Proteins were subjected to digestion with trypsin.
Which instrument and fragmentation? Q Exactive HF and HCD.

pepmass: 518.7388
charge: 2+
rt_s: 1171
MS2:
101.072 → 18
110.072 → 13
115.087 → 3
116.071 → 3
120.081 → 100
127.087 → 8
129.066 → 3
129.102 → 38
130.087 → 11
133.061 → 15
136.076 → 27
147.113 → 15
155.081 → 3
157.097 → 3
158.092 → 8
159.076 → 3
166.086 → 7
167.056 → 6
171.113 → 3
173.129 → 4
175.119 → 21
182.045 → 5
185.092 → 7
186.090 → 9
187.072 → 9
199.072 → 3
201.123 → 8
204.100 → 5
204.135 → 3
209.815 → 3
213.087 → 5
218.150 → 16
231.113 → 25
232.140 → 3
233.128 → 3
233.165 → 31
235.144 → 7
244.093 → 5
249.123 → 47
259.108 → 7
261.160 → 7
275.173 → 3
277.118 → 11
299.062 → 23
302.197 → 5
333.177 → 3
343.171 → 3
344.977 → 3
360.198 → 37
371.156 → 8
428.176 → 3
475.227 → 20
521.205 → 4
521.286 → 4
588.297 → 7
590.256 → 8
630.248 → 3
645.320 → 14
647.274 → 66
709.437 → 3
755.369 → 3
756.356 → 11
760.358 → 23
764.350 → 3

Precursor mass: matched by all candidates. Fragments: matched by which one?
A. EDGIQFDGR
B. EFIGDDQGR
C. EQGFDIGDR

Choice B (EFIGDDQGR). Matches among the b and y ions: 2 for A, 8 for B and 1 for C.

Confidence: very high
Fragment annotation: 101.072 immonium Q, 120.081 immonium F, 158.092 y1-NH3, 171.113 IG internal, 175.119 y1, 232.140 y2, 233.165 FI-CO internal, 244.093 DQ internal, 249.123 a2, 259.108 b2-H2O, 261.160 FI internal, 277.118 b2, 343.171 y3-NH3, 360.198 y3, 475.227 y4, 590.256 y5, 630.248 y6-NH3, 647.274 y6, 760.358 y7